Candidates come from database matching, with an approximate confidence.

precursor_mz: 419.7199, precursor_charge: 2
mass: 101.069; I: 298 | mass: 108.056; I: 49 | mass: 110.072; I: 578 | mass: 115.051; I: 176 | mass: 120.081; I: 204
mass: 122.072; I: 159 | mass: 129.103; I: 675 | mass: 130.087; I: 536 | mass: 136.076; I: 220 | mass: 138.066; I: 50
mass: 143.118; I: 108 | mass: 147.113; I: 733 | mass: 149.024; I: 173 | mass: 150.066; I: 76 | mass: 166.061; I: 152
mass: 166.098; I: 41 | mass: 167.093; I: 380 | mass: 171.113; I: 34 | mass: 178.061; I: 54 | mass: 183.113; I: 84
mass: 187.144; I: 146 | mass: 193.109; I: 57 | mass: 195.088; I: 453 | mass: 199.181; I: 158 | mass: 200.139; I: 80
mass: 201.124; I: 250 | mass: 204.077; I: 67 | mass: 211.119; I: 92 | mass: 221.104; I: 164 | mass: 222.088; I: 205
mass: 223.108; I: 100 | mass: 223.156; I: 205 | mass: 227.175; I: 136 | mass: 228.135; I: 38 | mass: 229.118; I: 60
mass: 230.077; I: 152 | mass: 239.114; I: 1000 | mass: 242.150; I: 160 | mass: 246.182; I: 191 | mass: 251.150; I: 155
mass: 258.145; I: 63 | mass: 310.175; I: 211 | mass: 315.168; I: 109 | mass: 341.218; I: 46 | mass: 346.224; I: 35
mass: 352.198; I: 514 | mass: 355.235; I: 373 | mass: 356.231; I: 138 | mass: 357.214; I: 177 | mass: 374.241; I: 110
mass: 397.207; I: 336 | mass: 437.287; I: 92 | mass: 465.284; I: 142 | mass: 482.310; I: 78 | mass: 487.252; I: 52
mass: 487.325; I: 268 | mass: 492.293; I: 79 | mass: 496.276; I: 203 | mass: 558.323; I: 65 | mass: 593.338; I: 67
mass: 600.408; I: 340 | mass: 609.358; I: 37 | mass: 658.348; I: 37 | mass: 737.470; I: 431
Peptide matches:
* GGDIVSYK [high]
Modifications: none
Formula: C37H59N9O13
Precursor mass error: +2.4 ppm
Explained intensity: 26%
Bond coverage: 6 of 7
Protein: Membrane protein insertase YidC (yidC, S6A9A8)
Location: 91-98
Observed mass: 837.425 Da
Fragment ions:
mass: 101.069; I: 298; annotation: n/a | mass: 108.056; I: 49; annotation: n/a | mass: 110.072; I: 578; annotation: n/a | mass: 115.051; I: 176; annotation: b2 | mass: 120.081; I: 204; annotation: n/a
mass: 122.072; I: 159; annotation: n/a | mass: 129.103; I: 675; annotation: y1-H2O | mass: 130.087; I: 536; annotation: y1-NH3 | mass: 136.076; I: 220; annotation: Y immonium | mass: 138.066; I: 50; annotation: n/a
mass: 143.118; I: 108; annotation: n/a | mass: 147.113; I: 733; annotation: y1 | mass: 149.024; I: 173; annotation: n/a | mass: 150.066; I: 76; annotation: n/a | mass: 166.061; I: 152; annotation: n/a
mass: 166.098; I: 41; annotation: n/a | mass: 167.093; I: 380; annotation: n/a | mass: 171.113; I: 34; annotation: n/a | mass: 178.061; I: 54; annotation: n/a | mass: 183.113; I: 84; annotation: n/a
mass: 187.144; I: 146; annotation: n/a | mass: 193.109; I: 57; annotation: n/a | mass: 195.088; I: 453; annotation: n/a | mass: 199.181; I: 158; annotation: n/a | mass: 200.139; I: 80; annotation: n/a
mass: 201.124; I: 250; annotation: n/a | mass: 204.077; I: 67; annotation: n/a | mass: 211.119; I: 92; annotation: n/a | mass: 221.104; I: 164; annotation: n/a | mass: 222.088; I: 205; annotation: n/a
mass: 223.108; I: 100; annotation: n/a | mass: 223.156; I: 205; annotation: n/a | mass: 227.175; I: 136; annotation: n/a | mass: 228.135; I: 38; annotation: n/a | mass: 229.118; I: 60; annotation: n/a
mass: 230.077; I: 152; annotation: b3 | mass: 239.114; I: 1000; annotation: n/a | mass: 242.150; I: 160; annotation: n/a | mass: 246.182; I: 191; annotation: n/a | mass: 251.150; I: 155; annotation: n/a
mass: 258.145; I: 63; annotation: n/a | mass: 310.175; I: 211; annotation: y2 | mass: 315.168; I: 109; annotation: n/a | mass: 341.218; I: 46; annotation: n/a | mass: 346.224; I: 35; annotation: n/a
mass: 352.198; I: 514; annotation: n/a | mass: 355.235; I: 373; annotation: n/a | mass: 356.231; I: 138; annotation: n/a | mass: 357.214; I: 177; annotation: n/a | mass: 374.241; I: 110; annotation: n/a
mass: 397.207; I: 336; annotation: y3 | mass: 437.287; I: 92; annotation: n/a | mass: 465.284; I: 142; annotation: n/a | mass: 482.310; I: 78; annotation: n/a | mass: 487.252; I: 52; annotation: n/a
mass: 487.325; I: 268; annotation: n/a | mass: 492.293; I: 79; annotation: n/a | mass: 496.276; I: 203; annotation: y4 | mass: 558.323; I: 65; annotation: n/a | mass: 593.338; I: 67; annotation: n/a
mass: 600.408; I: 340; annotation: n/a | mass: 609.358; I: 37; annotation: y5 | mass: 658.348; I: 37; annotation: n/a | mass: 737.470; I: 431; annotation: n/a
Probable co-eluting peptide: THIIQVK (2+, m/z 419.76): b2 239.114, y2 246.182, b3 352.198, y3 374.241, b4 465.284, y4 487.325, b5 593.338, y5 600.408, y6 737.470

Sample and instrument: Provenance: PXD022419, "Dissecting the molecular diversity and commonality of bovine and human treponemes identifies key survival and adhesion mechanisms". Cleaved with trypsin. Data acquired on Q Exactive.